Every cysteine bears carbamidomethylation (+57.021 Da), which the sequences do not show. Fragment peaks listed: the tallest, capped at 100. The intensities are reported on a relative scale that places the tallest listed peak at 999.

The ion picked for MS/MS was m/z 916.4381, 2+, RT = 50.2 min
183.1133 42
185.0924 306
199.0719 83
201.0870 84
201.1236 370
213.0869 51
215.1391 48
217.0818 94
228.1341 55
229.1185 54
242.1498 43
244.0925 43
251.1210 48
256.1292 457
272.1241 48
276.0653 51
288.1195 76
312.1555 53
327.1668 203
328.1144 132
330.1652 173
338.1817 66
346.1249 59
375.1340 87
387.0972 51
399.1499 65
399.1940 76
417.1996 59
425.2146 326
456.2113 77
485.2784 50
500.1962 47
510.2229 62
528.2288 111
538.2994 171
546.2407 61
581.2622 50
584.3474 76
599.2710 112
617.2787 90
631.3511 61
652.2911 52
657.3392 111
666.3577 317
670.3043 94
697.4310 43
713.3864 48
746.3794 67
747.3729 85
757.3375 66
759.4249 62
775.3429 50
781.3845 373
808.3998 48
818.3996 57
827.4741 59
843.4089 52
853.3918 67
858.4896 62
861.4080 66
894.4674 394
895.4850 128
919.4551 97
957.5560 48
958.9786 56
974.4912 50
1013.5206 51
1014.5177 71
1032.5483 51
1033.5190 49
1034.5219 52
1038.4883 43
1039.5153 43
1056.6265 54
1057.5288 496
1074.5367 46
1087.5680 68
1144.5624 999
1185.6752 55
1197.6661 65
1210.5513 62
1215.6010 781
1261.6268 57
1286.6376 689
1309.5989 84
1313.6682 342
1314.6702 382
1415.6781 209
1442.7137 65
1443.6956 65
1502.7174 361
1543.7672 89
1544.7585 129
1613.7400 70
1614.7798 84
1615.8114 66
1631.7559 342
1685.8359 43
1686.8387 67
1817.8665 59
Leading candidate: TVESEAASYLDQISRY [near certain, 99%]
Mods: none | Chemical formula: C79H122N20O30 | Calculated monoisotopic mass: 1830.8636 Da | Precursor error: -1.1 ppm | Explained intensity: 59% | Measured neutral mass: 1830.862 Da
Ion assignments: 183.1133 b2-H2O; 199.0719 int ES-H2O; 201.0870 int EA; 201.1236 b2; 217.0818 int ES; 229.1185 int VE; 242.1498 int QI; 244.0925 int DQ; 272.1241 int EAA; 288.1195 int SEA; 312.1555 b3-H2O; 328.1144 int ESE-H2O; 330.1652 b3; 338.1817 y2; 346.1249 int ESE; 417.1996 b4; 425.2146 y3; 528.2288 b5-H2O; 538.2994 y4; 546.2407 b5; 599.2710 b6-H2O; 617.2787 b6; 666.3577 y5; 670.3043 b7-H2O; 757.3375 b8-H2O; 775.3429 b8; 781.3845 y6; 894.4674 y7; 1039.5153 y8-H2O; 1057.5288 y8; 1144.5624 y9; 1215.6010 y10; 1286.6376 y11; 1415.6781 y12; 1502.7174 y13; 1613.7400 y14-H2O; 1631.7559 y14

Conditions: This sample is of Homo sapiens origin. Experimental condition: run type: fraction series; material: cell lysate tryptic digest; method: 2D SCX-RP UHPLC-MS/MS, short gradients; fraction: SCX 5 mM salt step. The peptide ions were fragmented by HCD.